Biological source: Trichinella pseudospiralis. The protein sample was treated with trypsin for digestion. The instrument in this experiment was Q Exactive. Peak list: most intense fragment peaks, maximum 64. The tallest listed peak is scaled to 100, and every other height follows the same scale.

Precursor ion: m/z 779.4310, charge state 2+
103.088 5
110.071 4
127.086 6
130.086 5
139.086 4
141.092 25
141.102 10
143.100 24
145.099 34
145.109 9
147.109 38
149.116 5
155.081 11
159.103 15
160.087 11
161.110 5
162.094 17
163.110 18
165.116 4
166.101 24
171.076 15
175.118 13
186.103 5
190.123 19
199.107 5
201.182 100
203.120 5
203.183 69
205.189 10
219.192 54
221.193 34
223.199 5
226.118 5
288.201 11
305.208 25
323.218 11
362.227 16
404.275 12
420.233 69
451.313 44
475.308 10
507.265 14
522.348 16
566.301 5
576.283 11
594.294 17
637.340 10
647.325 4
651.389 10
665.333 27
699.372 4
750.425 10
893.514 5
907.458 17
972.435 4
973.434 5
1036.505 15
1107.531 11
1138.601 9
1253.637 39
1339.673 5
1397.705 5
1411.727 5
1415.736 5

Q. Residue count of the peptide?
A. A total of 9 residues.

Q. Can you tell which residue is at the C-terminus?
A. The residue is lysine (K).

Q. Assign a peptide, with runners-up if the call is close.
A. (itraq8)-DSSALEEAK(itraq8)
Estimated confidence: very strong, 99%

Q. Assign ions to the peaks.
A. 305.21 intact tag, 420.23 b1+, 451.31 y1+, 507.27 b2+, 522.35 y2+, 566.30 a3+, 576.28 b3-H2O+, 594.29 b3+, 637.34 a4+, 647.33 b4-H2O+, 651.39 y3+, 665.33 b4+, 893.51 y5+, 907.46 b6+, 1036.51 b7+, 1107.53 b8+, 1138.60 y8+

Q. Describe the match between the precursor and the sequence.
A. From the calculated m/z, 779.4326, an error of -2.1 ppm follows.

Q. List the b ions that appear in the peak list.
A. b1, b2, b3, b4, b6, b7 and b8.

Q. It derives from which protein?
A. N-acetylglucosamine-6-phosphate deacetylase (AMDHD2, A0A0V1KDP7), residues 21 to 29; the same sequence is also encoded elsewhere (other genes: 6).

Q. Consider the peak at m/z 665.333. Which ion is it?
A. At m/z 665.333 the ion is b4+, which denotes the first 4 residues (DSSA), charge 1+.